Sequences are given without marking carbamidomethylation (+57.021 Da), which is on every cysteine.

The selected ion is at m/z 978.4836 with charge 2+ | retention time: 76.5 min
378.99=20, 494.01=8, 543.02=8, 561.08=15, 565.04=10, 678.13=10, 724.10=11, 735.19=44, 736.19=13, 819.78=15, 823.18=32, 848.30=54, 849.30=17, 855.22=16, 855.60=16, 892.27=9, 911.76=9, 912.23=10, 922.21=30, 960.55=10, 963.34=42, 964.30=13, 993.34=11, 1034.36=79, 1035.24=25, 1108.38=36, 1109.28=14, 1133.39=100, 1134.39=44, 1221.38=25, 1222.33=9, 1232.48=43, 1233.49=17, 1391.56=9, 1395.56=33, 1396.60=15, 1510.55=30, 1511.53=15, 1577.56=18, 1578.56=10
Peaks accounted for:
- 378.99: y3
- 494.01: y4
- 565.04: y5
- 678.13: y6
- 735.19: y7
- 848.30: y8
- 963.34: y9
- 1034.36: y10
- 1133.39: y11
- 1232.48: y12
- 1395.56: y13
- 1510.55: y14
- 819.78: y15^2
- 561.08: b5
- 724.10: b6
- 823.18: b7
- 922.21: b8
- 993.34: b9
- 1108.38: b10
- 1221.38: b11
- 1391.56: b13
- 1577.56: b15
- 543.02: b5-18
- 736.19: y7+i
- 849.30: y8+i
- 964.30: y9+i
- 1035.24: y10+i
- 1109.28: b10+i
- 1134.39: y11+i
- 1222.33: b11+i
- 1233.49: y12+i
- 1396.60: y13+i
- 1511.53: y14+i
- 1578.56: b15+i
Possible sequences:
* STEKDYVVADIGLADFGR | 99%
Mods: none; Theoretical neutral mass: 1954.9636 Da; Precursor error: -5.6 ppm; Bonds covered: 13 of 17; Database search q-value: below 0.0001; Measured neutral mass: 1954.953 Da; Order not shown by the fragments: S1-E3, F16-R18

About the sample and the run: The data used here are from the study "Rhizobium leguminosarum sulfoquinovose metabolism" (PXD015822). Species: Rhizobium cf. leguminosarum. The sample: material: whole cell lysate; treatment: sulfoquinovose. Enzyme used for proteolysis: trypsin. How were the spectra acquired? On LTQ Orbitrap Elite, using CID. Fragment tolerance: 0.5 m/z.